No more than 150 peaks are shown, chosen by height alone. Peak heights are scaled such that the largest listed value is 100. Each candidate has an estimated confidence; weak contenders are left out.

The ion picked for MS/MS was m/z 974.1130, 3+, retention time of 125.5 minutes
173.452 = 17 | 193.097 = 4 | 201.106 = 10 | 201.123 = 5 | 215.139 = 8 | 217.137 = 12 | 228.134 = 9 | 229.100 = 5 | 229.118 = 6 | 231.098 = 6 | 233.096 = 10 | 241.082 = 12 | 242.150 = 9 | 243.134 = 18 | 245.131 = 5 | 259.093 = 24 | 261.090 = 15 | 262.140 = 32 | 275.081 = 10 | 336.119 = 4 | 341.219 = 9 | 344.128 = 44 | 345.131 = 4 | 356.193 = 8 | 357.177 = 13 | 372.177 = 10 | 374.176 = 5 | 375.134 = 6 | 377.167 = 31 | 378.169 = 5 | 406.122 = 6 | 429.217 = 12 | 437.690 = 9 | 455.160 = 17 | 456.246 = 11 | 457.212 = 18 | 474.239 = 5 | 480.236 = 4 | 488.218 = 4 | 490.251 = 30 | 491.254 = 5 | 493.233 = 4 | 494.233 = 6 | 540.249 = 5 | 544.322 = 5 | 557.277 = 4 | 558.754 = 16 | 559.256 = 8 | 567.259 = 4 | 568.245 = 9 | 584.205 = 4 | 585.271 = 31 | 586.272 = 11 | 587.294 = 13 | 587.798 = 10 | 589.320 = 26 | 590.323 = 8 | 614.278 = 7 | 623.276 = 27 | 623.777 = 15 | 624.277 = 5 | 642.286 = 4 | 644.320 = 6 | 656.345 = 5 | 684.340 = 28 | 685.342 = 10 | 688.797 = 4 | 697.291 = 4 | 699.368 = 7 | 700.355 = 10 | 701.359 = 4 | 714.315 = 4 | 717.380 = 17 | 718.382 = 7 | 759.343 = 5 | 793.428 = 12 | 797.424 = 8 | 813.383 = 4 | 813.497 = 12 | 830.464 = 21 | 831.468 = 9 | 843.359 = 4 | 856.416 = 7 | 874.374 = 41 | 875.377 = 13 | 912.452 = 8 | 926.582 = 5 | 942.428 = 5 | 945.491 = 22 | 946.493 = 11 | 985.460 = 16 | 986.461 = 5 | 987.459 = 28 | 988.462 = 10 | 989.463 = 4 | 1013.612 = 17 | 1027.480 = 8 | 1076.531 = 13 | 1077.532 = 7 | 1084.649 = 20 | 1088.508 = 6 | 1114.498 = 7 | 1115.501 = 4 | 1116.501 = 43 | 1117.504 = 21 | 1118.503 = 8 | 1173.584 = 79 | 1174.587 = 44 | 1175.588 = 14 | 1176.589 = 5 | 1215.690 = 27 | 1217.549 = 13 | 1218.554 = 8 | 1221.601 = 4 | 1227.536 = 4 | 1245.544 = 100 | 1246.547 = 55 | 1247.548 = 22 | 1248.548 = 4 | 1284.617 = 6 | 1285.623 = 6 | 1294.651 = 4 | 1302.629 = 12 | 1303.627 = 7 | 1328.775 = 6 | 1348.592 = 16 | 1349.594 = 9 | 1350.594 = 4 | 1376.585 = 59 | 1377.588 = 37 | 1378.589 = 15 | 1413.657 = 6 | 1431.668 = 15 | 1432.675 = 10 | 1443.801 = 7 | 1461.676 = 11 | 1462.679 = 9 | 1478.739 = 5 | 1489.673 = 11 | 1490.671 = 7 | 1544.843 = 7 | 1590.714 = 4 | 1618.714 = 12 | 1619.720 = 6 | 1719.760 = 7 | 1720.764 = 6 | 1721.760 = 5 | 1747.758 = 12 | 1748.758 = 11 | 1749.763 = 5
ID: MENLRDDIEEMIEEPMDIQVIDDK
How sure: very strong
Alternatives: none
Precursor mass error: -0.5 ppm | Share of listed intensity explained: 82% | Bonds covered: 21 of 23 | Protein: DNA-directed RNA polymerase subunit alpha (rpoA, Q8RE44) | Location: 233-256 | Protein's organism: Fusobacterium nucleatum | Measured neutral mass: 2919.317 Da
Peak assignments: 1245.544 b10, 1173.584 y10, 1376.585 b11, 1246.547 b10 iso1, 344.128 int. PMD, 1174.587 y10 iso1, 1116.501 b9, 874.374 b7, 1377.588 b11 iso1, 262.140 y2, 585.271 int. PMDIQ, 377.167 y3, 490.251 y4, 987.459 b8, 684.340 int. PMDIQV, 623.276 b10++, 589.320 y5, 259.093 int. EE, 945.491 y8, 1247.548 b10 iso2, 830.464 y7, 1117.504 b9 iso1, 457.212 int. PMDI, 243.134 int. IE, 717.380 y6, 1348.592 a11, 558.754 b9++, 261.090 b2, 1378.589 b11 iso2, 623.777 b10++ iso1, 1431.668 y12, 1175.588 y10 iso2, 875.377 b7 iso1, 1217.549 a10, 587.294 y10++, 1076.531 y9, 357.177 int. ENL, 1747.758 b14, 1618.714 b13, 217.137 int. MI-CO, 241.082 int. EE-H2O, 1302.629 y11, 586.272 int. PMDIQ iso1, 1461.676 a12, 1748.758 b14 iso1, 1489.673 b12, 946.493 y8 iso1, 456.246 int. DIQV, 988.462 b8 iso1, 700.355 y6-NH3, 233.096 a2, 201.106 int. PM-CO, 587.798 y10++ iso1, 1432.675 y12 iso1, 685.342 int. PMDIQV iso1, 372.177 int. IEE, 1349.594 a11 iso1, 242.150 int. IQ, 831.468 y7 iso1, 228.134 int. NL, 1462.679 a12 iso1, 341.219 int. IQV, 437.690 b7++, 590.323 y5 iso1, 1118.503 b9 iso2, 215.139 int. IE-CO, 1218.554 a10 iso1, 559.256 b9++ iso1, 1077.532 y9 iso1, 699.368 y6-H2O, 1303.627 y11 iso1, 1490.671 b12 iso1, 1719.760 a14, 718.382 y6 iso1, 1285.623 y11-H2O iso1, 1413.657 y12-H2O, 1619.720 b13 iso1, 1284.617 y11-H2O, 644.320 b5, 1088.508 a9, 229.118 int. DI, 1720.764 a14 iso1, 231.098 int. EE-CO, 375.134 b3, 494.233 b8++, 491.254 y4 iso1, 624.277 b10++ iso2, 229.100 int. PM, 245.131 int. MI, 1749.763 b14 iso2, 378.169 y3 iso1, 374.176 int. EMI, 201.123 int. DI-CO, 1721.760 a14 iso2, 759.343 b6, 1176.589 y10 iso3, 989.463 b8 iso2, 488.218 b4, 688.797 b11++, 701.359 y6-NH3 iso1, 1227.536 b10-H2O, 1350.594 a11 iso2, 345.131 int. PMD iso1, 1590.714 a13, 1248.548 b10 iso3

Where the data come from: The origin of the sample is Fusobacterium nucleatum subsp. nucleatum ATCC 23726. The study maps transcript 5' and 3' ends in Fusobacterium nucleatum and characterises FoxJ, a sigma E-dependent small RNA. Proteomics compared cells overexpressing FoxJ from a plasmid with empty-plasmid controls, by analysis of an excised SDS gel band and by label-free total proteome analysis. Sample conditions: strain: ATCC 23726; material: cells; genome: NZ_CP028109.1. Cleaved with trypsin. Fragmentation was carried out by HCD, with Orbitrap Fusion as the instrument.